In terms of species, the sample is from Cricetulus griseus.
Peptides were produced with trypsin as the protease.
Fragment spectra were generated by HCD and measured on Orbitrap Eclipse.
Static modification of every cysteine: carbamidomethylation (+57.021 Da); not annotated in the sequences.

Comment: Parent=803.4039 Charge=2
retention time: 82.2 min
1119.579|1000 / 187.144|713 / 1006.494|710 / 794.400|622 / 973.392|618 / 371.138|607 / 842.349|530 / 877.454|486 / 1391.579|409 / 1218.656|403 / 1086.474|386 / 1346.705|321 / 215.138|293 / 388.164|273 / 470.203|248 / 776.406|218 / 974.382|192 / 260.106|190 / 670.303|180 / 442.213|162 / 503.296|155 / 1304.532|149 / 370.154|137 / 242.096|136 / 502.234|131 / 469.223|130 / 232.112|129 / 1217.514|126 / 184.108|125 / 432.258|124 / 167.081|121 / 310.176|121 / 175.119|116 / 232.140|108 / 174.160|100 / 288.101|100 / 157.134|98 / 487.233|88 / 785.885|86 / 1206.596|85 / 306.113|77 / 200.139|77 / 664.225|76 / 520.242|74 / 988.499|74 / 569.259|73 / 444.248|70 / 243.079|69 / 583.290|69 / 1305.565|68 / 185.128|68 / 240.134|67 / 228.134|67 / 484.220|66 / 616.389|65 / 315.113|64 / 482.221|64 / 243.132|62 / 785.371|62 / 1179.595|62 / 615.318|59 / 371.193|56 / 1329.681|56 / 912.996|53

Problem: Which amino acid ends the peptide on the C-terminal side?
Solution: R = arginine.

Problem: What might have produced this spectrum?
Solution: QMQVLETCIATVGR (99%)

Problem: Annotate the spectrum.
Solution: 157.134 [int IA-CO]; 175.119 [y1]; 185.128 [int IA]; 200.139 [int QV-CO]; 215.138 [int LE-CO]; 228.134 [int QV]; 232.112 [a2]; 232.140 [y2]; 242.096 [b2-H2O]; 243.079 [b2-NH3]; 243.132 [int LE]; 260.106 [b2]; 370.154 [b3-H2O]; 371.138 [b3-NH3]; 388.164 [b3]; 432.258 [y4]; 469.223 [b4-H2O]; 470.203 [b4-NH3]; 487.233 [b4]; 503.296 [y5]; 583.290 [b5-NH3]; 776.406 [y7]; 794.400 [precursor-H2O++]; 877.454 [y8]; 1006.494 [y9]; 1119.579 [y10]; 1218.656 [y11]; 1329.681 [y12-NH3]; 1346.705 [y12]